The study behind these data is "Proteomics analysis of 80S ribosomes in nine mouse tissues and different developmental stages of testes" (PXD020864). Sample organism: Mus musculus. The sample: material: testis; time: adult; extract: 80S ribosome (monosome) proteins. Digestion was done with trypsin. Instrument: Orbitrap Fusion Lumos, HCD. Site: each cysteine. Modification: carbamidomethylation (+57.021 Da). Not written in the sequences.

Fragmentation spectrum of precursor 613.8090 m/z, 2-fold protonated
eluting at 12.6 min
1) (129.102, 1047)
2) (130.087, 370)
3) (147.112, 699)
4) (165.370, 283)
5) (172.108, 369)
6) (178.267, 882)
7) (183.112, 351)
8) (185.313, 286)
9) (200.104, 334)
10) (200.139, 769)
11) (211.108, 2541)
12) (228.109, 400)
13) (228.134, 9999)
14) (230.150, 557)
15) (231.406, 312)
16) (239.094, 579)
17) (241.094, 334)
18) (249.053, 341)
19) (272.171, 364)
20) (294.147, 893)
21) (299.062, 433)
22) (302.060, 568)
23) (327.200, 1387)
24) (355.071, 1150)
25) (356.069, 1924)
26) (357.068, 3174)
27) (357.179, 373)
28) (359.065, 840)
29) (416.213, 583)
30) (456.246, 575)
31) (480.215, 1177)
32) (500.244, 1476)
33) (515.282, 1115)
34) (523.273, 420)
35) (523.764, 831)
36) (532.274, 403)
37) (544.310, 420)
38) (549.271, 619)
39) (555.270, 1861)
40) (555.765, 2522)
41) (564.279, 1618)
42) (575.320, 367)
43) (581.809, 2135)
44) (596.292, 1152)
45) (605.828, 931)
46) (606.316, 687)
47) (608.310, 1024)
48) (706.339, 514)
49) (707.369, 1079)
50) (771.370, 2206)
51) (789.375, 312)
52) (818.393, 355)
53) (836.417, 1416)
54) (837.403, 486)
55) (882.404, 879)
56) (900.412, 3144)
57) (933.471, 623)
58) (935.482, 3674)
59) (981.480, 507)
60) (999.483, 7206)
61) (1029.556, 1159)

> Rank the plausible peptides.
VQVEYKGEM(ox)K 0.99

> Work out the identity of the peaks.
129.102 (y1-H2O), 130.087 (y1-NH3), 147.112 (y1), 200.139 (a2), 211.108 (b2-NH3), 228.134 (b2), 230.150 (y2-CH4SO), 294.147 (y2), 327.200 (b3), 357.179 (QVE internal), 416.213 (y4-CH4SO), 456.246 (b4), 480.215 (y4), 500.244 (y8 2+), 532.274 (y9-CH4SO 2+), 544.310 (y5-CH4SO), 555.270 (y9-H2O 2+), 555.765 (y9-NH3 2+), 564.279 (y9 2+), 581.809 (parent-CH4SO 2+), 608.310 (y5), 707.369 (y6-CH4SO), 771.370 (y6), 836.417 (y7-CH4SO), 882.404 (y7-H2O), 900.412 (y7), 933.471 (b8), 935.482 (y8-CH4SO), 981.480 (y8-H2O), 999.483 (y8)

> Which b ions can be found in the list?
b2, b3, b4 and b8.

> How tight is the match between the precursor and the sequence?
The m/z should be 613.8079 in theory, so the error is +1.8 ppm.

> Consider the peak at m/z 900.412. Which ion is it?
The annotation at m/z 900.412 is y7, which stands for the last 7 residues (EYKGEMK), charge 1+.

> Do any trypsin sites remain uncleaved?
It contains 1, located after K6.